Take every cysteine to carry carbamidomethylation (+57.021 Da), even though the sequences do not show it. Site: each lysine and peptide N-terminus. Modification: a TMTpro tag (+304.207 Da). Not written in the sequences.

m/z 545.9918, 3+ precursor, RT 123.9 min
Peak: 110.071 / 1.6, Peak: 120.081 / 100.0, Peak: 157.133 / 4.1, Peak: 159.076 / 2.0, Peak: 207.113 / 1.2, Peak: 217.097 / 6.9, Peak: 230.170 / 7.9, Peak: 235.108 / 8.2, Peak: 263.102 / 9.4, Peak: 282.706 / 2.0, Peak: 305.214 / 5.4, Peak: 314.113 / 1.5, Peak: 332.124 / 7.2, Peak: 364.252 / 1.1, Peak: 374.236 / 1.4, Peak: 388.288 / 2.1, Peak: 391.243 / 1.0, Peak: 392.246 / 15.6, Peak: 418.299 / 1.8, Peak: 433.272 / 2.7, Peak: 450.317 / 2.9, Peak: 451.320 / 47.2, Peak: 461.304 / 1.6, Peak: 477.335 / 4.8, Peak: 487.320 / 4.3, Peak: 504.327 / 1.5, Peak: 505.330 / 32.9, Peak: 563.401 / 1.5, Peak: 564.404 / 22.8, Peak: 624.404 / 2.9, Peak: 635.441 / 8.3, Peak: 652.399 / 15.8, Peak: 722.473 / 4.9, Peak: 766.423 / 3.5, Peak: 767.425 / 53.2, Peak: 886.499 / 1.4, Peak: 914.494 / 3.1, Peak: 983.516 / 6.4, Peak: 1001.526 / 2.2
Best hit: SIFDFSALK
Conf.: 0.99
Chemical formula: C65[13C]14H124N12[15N]4O20 | Monoisotopic mass: 1634.9529 Da | Explained intensity: 90% | Cleavages seen: 8 of 8 | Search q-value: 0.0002 | Order not shown by the fragments: none
Fragment annotation: imm F (120.081) | int. SA (159.076) | int. FS-28 (207.113) | int. FS-18 (217.097) | int. FS (235.108) | int. FD (263.102) | y2^2+ (282.706) | cleaved tag (305.214) | a1 (364.252) | b1 (392.246) | y1 (451.320) | a2 (477.335) | b2-18 (487.320) | b2 (505.330) | y2 (564.404) | a3 (624.404) | y3 (635.441) | b3 (652.399) | y4 (722.473) | b4 (767.425) | a5 (886.499) | b5 (914.494) | b6-18 (983.516) | b6 (1001.526)

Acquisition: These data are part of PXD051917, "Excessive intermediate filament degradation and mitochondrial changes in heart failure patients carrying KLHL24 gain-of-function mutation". Sample source (organism): Homo sapiens. Proteolysis: trypsin. How were the spectra acquired? On Orbitrap Exploris 480, using HCD.